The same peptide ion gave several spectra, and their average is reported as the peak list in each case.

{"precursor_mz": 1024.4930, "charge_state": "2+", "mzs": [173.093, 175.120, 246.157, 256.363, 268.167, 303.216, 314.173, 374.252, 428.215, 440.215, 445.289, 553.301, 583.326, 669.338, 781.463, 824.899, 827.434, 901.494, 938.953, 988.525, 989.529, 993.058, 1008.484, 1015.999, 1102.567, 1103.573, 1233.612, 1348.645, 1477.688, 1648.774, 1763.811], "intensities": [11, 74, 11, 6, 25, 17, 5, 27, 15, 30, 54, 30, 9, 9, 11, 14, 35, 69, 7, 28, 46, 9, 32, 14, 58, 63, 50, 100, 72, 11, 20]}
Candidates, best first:
  ATIDGLEN[Deamidated]MNSPEMVAAKR (very high, 98%)
Theoretical neutral mass: 2046.9714 Da
Order taken from the database: A1-T2, I3-L6, P12-V15
Identified fragments: b(2) (173.09); y(1) (175.12); b(3)-H2O (268.17); y(2) (303.22); y(3) (374.25); b(5)-H2O (440.22); y(4) (445.29); b(6)-H2O (553.30); y(8) (901.49); y(9) (988.53); p-NH3^2 (1016.00); y(10) (1102.57); y(10)+i (1103.57); y(11) (1233.61); y(12) (1348.65); y(13) (1477.69)

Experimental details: Sample origin: Escherichia coli. The method of fragmentation was HCD.